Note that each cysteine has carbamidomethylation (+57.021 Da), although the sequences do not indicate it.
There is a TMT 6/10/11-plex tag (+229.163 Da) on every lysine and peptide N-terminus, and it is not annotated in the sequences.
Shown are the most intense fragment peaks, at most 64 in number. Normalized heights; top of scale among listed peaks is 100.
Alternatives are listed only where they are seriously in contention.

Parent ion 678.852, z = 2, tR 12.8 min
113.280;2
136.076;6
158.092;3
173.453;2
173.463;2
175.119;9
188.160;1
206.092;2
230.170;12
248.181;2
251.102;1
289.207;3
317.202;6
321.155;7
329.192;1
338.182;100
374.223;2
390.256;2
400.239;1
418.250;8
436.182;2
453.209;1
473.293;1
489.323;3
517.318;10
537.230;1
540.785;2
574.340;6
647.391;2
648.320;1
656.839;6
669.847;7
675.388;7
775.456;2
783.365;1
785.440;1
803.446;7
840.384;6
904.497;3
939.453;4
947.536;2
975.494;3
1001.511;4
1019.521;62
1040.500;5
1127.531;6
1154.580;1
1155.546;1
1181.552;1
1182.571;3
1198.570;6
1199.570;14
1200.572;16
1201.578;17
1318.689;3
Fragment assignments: 175.119 y1 +R, 338.182 y2 +Y, 453.209 y3 +D, 783.365 y6 +TQT, 840.384 y7 +G, 939.453 y8 +V, 1040.500 y9 +T, 317.202 b1 +S, 418.250 b2 +T, 517.318 b3 +V, 574.340 b4 +G, 675.388 b5 +T, 803.446 b6 +Q, 904.497 b7 +T, 1019.521 b8 +D, 158.092 y1-17, 321.155 y2-17, 436.182 y3-17, 537.230 y4-17, 400.239 b2-18, 785.440 b6-18, 1001.511 b8-18, 289.207 a1, 390.256 a2, 489.323 a3, 647.391 a5, 775.456 a6, 669.847 precursor-18^2+, 136.076 Y immonium, 230.170 whole tag
Candidate: STVGTQTDYR
Posterior probability: 99%
Also possible: none close
Mods: only the fixed ones | Theoretical neutral mass: 1355.6884 Da | Intensity explained: 75% | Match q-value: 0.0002 | Protein match: Cilia- and flagella-associated protein 91 (CFAP91, Q7Z4T9) | Location: 187-196 | Taxon: Homo sapiens | Neutral mass: 1355.689 Da | Order taken from the database: none

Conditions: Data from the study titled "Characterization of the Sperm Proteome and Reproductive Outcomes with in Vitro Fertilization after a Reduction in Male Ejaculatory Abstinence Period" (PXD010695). The sample was taken from Homo sapiens. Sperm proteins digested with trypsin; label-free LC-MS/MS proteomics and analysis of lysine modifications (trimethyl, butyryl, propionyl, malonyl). The sample: material: sperm from semen; clinical group: normal. Enzyme used for proteolysis: trypsin. The instrument in this experiment was Orbitrap Fusion; ions were fragmented by HCD.